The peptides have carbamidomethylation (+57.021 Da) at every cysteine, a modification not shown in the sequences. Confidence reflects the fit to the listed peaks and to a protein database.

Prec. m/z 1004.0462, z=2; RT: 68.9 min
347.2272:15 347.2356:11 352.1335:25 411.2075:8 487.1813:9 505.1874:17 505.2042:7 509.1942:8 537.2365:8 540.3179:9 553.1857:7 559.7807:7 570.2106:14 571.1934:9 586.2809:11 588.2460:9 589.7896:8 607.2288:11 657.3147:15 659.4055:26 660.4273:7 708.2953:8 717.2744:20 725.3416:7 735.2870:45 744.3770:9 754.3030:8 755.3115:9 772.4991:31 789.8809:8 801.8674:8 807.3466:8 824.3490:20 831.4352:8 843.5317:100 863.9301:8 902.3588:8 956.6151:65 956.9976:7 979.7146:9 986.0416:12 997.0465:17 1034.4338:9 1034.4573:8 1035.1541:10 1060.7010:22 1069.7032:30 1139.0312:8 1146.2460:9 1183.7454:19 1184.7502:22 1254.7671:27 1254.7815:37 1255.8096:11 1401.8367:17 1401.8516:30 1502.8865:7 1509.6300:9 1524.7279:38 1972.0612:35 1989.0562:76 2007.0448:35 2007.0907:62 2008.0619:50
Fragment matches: y3 +TVK = 347.2272 | y6 +QAL = 659.4055 | y7 +L = 772.4991 | y8 +A = 843.5317 | y9 +I = 956.6151 | y10 +L = 1069.7032 | y11 +N = 1183.7454 | y12 +A = 1254.7815 | y13 +F = 1401.8516 | y14 +T = 1502.8865 | b5 = 505.1874 | b8 +TFA = 824.3490 | b5-H2O = 487.1813 | b7-H2O = 735.2870 | b10-NH3 = 1034.4338 | p = 2007.0907 | y11 isotope = 1184.7502
Call: SDSNTTFANLIALQALTVK, 99%
Modified residues: none; Theoretical neutral mass: 2006.0684 Da; Mass error: +4.7 ppm; Intensity explained: 44%; Bond coverage: 10 of 18; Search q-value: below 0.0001; Precursor neutral mass: 2006.078 Da; Stretches of unproven order: S1-T5, Q14-L16, T17-K19

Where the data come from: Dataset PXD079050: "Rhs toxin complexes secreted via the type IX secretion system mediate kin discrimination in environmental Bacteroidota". Sample source (organism): Chryseobacterium nematophagum. Experimental condition: material: culture supernatant (secreted proteins); genotype: wild type; time: overnight culture; extract: TCA precipitation. Enzyme used for proteolysis: trypsin. The mass spectrometer was timsTOF HT.